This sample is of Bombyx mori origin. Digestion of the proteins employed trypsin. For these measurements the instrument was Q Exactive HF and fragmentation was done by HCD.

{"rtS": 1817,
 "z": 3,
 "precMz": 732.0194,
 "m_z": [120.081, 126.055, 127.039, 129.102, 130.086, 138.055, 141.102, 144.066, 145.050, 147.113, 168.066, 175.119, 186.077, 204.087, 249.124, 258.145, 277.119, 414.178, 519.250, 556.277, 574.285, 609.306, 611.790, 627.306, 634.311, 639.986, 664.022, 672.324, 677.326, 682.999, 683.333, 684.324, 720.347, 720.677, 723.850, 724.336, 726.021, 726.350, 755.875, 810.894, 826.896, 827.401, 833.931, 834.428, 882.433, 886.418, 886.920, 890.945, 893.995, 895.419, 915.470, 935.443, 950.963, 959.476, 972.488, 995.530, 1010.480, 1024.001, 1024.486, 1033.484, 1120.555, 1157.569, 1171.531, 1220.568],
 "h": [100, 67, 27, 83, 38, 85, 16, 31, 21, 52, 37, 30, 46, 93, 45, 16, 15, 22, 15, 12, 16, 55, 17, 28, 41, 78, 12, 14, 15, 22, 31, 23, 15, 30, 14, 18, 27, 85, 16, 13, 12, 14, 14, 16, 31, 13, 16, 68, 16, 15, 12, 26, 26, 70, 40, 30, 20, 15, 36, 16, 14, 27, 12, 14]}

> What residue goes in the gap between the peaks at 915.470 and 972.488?
The gap equals 57.018 and corresponds to glycine (G), which has a residue mass of 57.021.

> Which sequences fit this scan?
FEHNRPQQGQGGQRPSNEK (confidence 0.99)

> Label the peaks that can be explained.
y1 at 147.113; y5 at 574.285; y8 at 915.470; y9 at 972.488; y11 at 1157.569; y14 2+ at 755.875; y15 2+ at 833.931; y16 2+ at 890.945; y17 2+ at 959.476; y17 3+ at 639.986; y18 2+ at 1024.001; y18 3+ at 682.999; b2 at 277.119; b3 at 414.178; b5 at 684.324; b8 2+ at 519.250; b10 2+ at 611.790; b14 2+ at 810.894; b18 2+ at 1024.486; y1-H2O at 129.102; y1-NH3 at 130.086; y2-H2O at 258.145; y5-H2O at 556.277; y12-H2O 2+ at 634.311; y16-NH3 2+ at 882.433; a2 at 249.124; prec-H2O 3+ at 726.021; prec-NH3 3+ at 726.350; F immonium at 120.081; y18 3+ isotope at 683.333; y15 2+ isotope at 834.428